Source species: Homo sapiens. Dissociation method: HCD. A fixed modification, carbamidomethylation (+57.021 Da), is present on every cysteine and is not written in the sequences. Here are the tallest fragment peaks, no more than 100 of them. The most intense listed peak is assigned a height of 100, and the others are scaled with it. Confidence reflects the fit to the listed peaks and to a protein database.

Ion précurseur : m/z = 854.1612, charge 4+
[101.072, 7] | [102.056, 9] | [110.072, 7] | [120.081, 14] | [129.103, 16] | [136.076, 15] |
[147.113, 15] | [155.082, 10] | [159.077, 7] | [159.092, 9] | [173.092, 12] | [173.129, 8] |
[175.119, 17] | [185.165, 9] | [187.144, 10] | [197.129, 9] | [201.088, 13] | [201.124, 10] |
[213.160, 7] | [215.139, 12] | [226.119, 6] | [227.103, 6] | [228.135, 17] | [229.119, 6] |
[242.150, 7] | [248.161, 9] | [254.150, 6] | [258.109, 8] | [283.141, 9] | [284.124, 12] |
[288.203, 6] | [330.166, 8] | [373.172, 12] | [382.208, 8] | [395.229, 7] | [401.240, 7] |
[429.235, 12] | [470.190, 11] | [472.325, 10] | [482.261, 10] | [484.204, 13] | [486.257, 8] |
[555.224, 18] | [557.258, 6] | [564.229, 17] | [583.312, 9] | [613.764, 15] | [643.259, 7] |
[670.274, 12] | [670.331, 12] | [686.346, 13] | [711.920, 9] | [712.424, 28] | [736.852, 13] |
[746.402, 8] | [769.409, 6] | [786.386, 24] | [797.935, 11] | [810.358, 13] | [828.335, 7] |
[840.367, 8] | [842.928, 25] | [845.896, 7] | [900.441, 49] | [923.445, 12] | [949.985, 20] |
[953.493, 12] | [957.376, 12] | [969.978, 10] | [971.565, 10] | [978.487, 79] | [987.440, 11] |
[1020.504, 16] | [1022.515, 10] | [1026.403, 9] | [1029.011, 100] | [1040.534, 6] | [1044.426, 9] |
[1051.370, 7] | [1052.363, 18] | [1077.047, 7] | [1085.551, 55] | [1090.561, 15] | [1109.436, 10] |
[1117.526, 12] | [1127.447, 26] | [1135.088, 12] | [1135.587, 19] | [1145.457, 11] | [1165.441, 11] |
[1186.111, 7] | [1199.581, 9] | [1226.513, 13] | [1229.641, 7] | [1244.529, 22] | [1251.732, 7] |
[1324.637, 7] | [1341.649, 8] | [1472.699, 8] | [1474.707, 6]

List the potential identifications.
AEGPEGEGTESTVITGVDIVMNHHLQETSFTK, 99%

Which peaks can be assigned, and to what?
imm(Q) 101.072, imm(E) 102.056, imm(H) 110.072, imm(F) 120.081, y(1)-H2O 129.103, y(1) 147.113, int(GP) 155.082, int(GT) 159.077, a(2) 173.092, int(TV-CO) 173.129, int(VI-CO) 185.165, int(IT-CO) 187.144, int(IT-H2O) 197.129, b(2) 201.088, int(TV) 201.124, int(VI) 213.160, int(IT) 215.139, int(PE) 227.103, int(DI) 229.119, int(LQ) 242.150, y(2) 248.161, b(3) 258.109, int(EGP) 284.124, int(TGVD) 373.172, y(3) 395.229, int(STVI) 401.240, int(PEGEG) 470.190, y(4) 482.261, b(5) 484.204, y(5) 583.312, b(7) 670.274, y(18) 3+ 686.346, y(12) 2+ 736.852, y(13) 2+ 786.386, b(9) 828.335, y(14) 2+ 842.928, y(15) 2+ 900.441, y(16) 2+ 949.985, y(8) 953.493, b(10) 957.376, y(17)-NH3 2+ 969.978, y(17) 2+ 978.487, y(28) 3+ 1020.504, b(11)-H2O 1026.403, y(18) 2+ 1029.011, y(19)-NH3 2+ 1077.047, y(19) 2+ 1085.551, y(9) 1090.561, b(12)-H2O 1127.447, y(20) 2+ 1135.088, y(20) 2+ iso1 1135.587, b(12) 1145.457, b(13)-H2O 1226.513, b(13) 1244.529, y(11)-NH3 1324.637, y(11) 1341.649, y(12) 1472.699

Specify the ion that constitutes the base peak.
The peak at m/z 1029.011 is y(18) 2+: the last 18 residues (TGVDIVMNHHLQETSFTK), charge 2+.